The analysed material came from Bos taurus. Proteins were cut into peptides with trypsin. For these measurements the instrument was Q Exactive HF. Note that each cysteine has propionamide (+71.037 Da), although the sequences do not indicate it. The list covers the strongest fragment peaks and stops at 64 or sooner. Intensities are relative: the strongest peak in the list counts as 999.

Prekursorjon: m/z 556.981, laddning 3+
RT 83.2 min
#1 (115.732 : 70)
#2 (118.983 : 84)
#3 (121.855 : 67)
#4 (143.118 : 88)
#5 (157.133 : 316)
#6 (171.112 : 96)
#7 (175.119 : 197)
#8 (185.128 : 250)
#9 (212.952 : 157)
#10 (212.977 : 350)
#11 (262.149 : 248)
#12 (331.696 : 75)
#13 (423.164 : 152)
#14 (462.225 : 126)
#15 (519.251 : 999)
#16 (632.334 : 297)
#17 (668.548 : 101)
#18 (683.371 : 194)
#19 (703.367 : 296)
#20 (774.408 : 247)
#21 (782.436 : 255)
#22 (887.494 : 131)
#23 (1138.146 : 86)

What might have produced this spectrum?
ALGAAVEAVLAALGAESR, 0.99

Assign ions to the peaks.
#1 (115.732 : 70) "?"
#2 (118.983 : 84) "?"
#3 (121.855 : 67) "?"
#4 (143.118 : 88) "int(LG-CO)"
#5 (157.133 : 316) "a_2"
#6 (171.112 : 96) "int(LG)"
#7 (175.119 : 197) "y_1"
#8 (185.128 : 250) "b_2"
#9 (212.952 : 157) "?"
#10 (212.977 : 350) "?"
#11 (262.149 : 248) "y_2"
#12 (331.696 : 75) "?"
#13 (423.164 : 152) "?"
#14 (462.225 : 126) "y_4"
#15 (519.251 : 999) "y_5"
#16 (632.334 : 297) "y_6"
#17 (668.548 : 101) "?"
#18 (683.371 : 194) "b_8"
#19 (703.367 : 296) "y_7"
#20 (774.408 : 247) "y_8"
#21 (782.436 : 255) "b_9"
#22 (887.494 : 131) "y_9"
#23 (1138.146 : 86) "?"